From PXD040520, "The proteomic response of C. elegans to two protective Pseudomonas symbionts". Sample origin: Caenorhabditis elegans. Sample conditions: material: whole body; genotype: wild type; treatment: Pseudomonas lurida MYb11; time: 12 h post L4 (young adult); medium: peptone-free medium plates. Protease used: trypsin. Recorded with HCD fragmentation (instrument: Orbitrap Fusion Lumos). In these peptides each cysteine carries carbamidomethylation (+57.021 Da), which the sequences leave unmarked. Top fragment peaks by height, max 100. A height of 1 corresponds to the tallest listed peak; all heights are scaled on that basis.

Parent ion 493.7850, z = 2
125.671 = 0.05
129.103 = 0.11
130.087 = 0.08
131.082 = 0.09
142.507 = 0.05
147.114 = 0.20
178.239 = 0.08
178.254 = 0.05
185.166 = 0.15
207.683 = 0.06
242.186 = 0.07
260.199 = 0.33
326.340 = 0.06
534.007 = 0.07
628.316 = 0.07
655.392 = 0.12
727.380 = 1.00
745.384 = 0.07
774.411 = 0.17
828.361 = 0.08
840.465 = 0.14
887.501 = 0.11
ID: VINREDIK
Probability: 0.95
Not ruled out: n/a
PTMs: none; Monoisotopic mass: 985.5556 Da; Error: -0.2 ppm; Matched intensity: 73%; Bond coverage: 4 of 7; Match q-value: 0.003; Source protein: AFG3-like protein spg-7 (spg-7, Q9N3T5); Residues: 282-289; Organism: Caenorhabditis elegans; Order not fixed by the main ion series: N3-D6
Identified fragments: 129.103: y1-H2O | 130.087: y1-NH3 | 147.114: y1 | 185.166: a2 | 242.186: y2-H2O | 260.199: y2 | 727.380: b6 | 774.411: y6 | 840.465: b7 | 887.501: y7